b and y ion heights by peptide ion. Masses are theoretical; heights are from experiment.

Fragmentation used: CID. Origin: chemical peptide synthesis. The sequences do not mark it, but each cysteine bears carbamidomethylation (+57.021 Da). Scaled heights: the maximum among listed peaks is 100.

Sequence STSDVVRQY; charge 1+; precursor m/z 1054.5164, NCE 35
(310.140 1%) y(2)+
(391.146 3%) b(4)+
(466.241 6%) y(3)+
(490.214 4%) b(5)+
(565.309 5%) y(4)+
(589.283 4%) b(6)+
(664.378 100%) y(5)+
(745.384 36%) b(7)+
(779.405 5%) y(6)+
(866.437 3%) y(7)+
(873.442 30%) b(8)+
(967.484 2%) y(8)+

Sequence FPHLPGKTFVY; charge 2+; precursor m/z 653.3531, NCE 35
(182.081 1%) y(1)+
(245.128 1%) b(2)+
(281.150 1%) y(2)+
(325.176 1%) b(6)++
(329.184 1%) y(5)++
(382.187 3%) b(3)+
(389.224 1%) b(7)++
(406.221 1%) y(7)++
(428.218 1%) y(3)+
(439.748 1%) b(8)++
(462.763 1%) y(8)++
(495.271 13%) b(4)+
(513.282 1%) b(9)++
(529.266 1%) y(4)+
(531.293 100%) y(9)++
(562.816 27%) b(10)++
(579.819 3%) y(10)++
(592.324 1%) b(5)+
(657.361 1%) y(5)+
(714.382 1%) y(6)+
(777.441 1%) b(7)+
(811.435 52%) y(7)+
(878.488 1%) b(8)+
(924.519 4%) y(8)+
(1025.557 1%) b(9)+
(1061.578 2%) y(9)+
(1124.625 1%) b(10)+
(1158.631 1%) y(10)+

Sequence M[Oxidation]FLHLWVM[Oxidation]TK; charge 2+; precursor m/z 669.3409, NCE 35
(248.160 8%) y(2)+
(295.111 26%) b(2)+
(395.196 25%) y(3)+
(397.217 13%) y(6)++
(408.195 33%) b(3)+
(472.247 20%) b(7)++
(494.264 100%) y(4)+
(522.289 56%) y(8)++
(545.254 30%) b(4)+
(545.764 30%) b(8)++
(595.823 25%) y(9)++
(596.288 44%) b(9)++
(658.338 80%) b(5)+
(680.344 56%) y(5)+
(793.428 37%) y(6)+
(844.417 32%) b(6)+
(930.487 89%) y(7)+
(943.486 40%) b(7)+
(1043.571 12%) y(8)+
(1090.521 8%) b(8)+
(1190.639 23%) y(9)+
(1191.569 22%) b(9)+